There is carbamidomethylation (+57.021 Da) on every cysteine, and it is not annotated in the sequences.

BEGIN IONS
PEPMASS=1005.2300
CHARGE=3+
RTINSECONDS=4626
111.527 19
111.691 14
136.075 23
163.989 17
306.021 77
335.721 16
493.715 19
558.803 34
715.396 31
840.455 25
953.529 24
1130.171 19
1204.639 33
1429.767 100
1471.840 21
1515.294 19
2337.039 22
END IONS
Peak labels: 1204.639 -> y11 | 1429.767 -> y13 | 715.396 -> y13^2 | 840.455 -> b8 | 953.529 -> b9 | 558.803 -> b10^2 | 1471.840 -> b13 | 136.075 -> immonium Y
Shortlist:
  GLVREDAVLYLLEIPKGEMVTILAQSR (prob. 60%)
Measured neutral mass: 3012.668 Da

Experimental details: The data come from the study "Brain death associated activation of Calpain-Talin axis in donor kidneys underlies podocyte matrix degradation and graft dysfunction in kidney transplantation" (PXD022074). The specimen is from Homo sapiens. Sample details: run type: fraction series; material: kidney cortex biopsy, pooled; fraction: gel slice 06. Protease used: trypsin. What were the spectra measured on? Q Exactive HF.